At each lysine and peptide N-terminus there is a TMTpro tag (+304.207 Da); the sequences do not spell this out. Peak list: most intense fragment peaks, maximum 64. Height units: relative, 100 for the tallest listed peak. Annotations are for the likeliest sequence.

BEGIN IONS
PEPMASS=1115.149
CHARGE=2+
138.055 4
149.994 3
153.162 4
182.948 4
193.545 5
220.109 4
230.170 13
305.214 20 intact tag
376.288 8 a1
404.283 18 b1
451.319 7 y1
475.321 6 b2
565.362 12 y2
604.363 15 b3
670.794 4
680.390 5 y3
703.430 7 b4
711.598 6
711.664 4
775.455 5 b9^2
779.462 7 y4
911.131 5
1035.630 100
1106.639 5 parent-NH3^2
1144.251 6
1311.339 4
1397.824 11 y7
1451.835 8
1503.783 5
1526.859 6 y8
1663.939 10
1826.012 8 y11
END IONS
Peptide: VAEVEGEKVDNK
Probability correct: 0.99
Other contenders: nothing close
PTMs: only the fixed ones | Theoretical neutral mass: 2228.2834 Da | Explained intensity: 43% | Cleavages seen: 9 of 11 | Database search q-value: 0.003 | Organism: Mus musculus | Measured neutral mass: 2228.283 Da | Order not fixed by the main ion series: G6-K8

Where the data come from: The sample is from Mus musculus. Cleaved with trypsin. Tandem mass spectra were obtained on Orbitrap Fusion Lumos.